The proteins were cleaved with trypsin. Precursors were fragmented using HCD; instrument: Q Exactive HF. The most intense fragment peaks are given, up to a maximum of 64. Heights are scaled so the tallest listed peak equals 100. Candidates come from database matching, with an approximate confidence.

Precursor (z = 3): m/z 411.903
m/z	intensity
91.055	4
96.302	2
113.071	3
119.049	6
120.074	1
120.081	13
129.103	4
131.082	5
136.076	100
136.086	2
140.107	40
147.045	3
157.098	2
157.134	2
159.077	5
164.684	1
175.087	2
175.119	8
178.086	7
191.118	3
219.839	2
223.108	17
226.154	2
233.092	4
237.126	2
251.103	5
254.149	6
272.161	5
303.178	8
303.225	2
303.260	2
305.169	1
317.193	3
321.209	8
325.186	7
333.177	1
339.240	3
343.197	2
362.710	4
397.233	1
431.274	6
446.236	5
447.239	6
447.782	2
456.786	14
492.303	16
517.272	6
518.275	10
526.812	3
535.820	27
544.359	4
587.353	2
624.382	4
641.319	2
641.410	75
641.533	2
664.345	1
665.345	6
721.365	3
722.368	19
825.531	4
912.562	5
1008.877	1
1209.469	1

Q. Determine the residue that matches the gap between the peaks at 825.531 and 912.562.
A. Observed 87.031, residue mass 87.032, matched to serine (S).

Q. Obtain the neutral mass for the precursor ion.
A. 1232.687 Da [(m/z − 1.00728) × 3].

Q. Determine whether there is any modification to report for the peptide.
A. Yes, this peptide has propionylation on K5.

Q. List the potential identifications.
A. YSASK(prop)PLKGAR
Certainty: fairly high, 90%

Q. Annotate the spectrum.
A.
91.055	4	unassigned
96.302	2	unassigned
113.071	3	unassigned
119.049	6	unassigned
120.074	1	unassigned
120.081	13	unassigned
129.103	4	unassigned
131.082	5	internal SA-CO
136.076	100	Y immonium
136.086	2	unassigned
140.107	40	unassigned
147.045	3	unassigned
157.098	2	unassigned
157.134	2	unassigned
159.077	5	internal SA
164.684	1	unassigned
175.087	2	unassigned
175.119	8	y1
178.086	7	unassigned
191.118	3	unassigned
219.839	2	unassigned
223.108	17	a2
226.154	2	unassigned
233.092	4	b2-H2O
237.126	2	unassigned
251.103	5	b2
254.149	6	internal SK(prop)-H2O
272.161	5	internal SK(prop)
303.178	8	y3
303.225	2	unassigned
303.260	2	unassigned
305.169	1	unassigned
317.193	3	unassigned
321.209	8	y6^2+
325.186	7	internal ASK(prop)-H2O
333.177	1	unassigned
339.240	3	internal PLK
343.197	2	internal ASK(prop)
362.710	4	unassigned
397.233	1	unassigned
431.274	6	y4
446.236	5	unassigned
447.239	6	unassigned
447.782	2	y8-H2O^2+
456.786	14	y8^2+
492.303	16	y9^2+
517.272	6	unassigned
518.275	10	unassigned
526.812	3	y10-H2O^2+
535.820	27	y10^2+
544.359	4	y5
587.353	2	unassigned
624.382	4	y6-NH3
641.319	2	unassigned
641.410	75	y6
641.533	2	unassigned
664.345	1	unassigned
665.345	6	unassigned
721.365	3	unassigned
722.368	19	unassigned
825.531	4	y7
912.562	5	y8
1008.877	1	unassigned
1209.469	1	unassigned

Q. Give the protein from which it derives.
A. Adenosylhomocysteinase (AHCY, P23526), residues 39 to 49.

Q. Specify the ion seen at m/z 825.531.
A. The ion y7 accounts for m/z 825.531: the last 7 residues (KPLKGAR), charge 1+.

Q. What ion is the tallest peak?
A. The signal at m/z 136.076 is annotated Y immonium: the immonium ion of tyrosine.

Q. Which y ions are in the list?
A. y1, y3, y4, y5, y6, y7, y8, y9 and y10.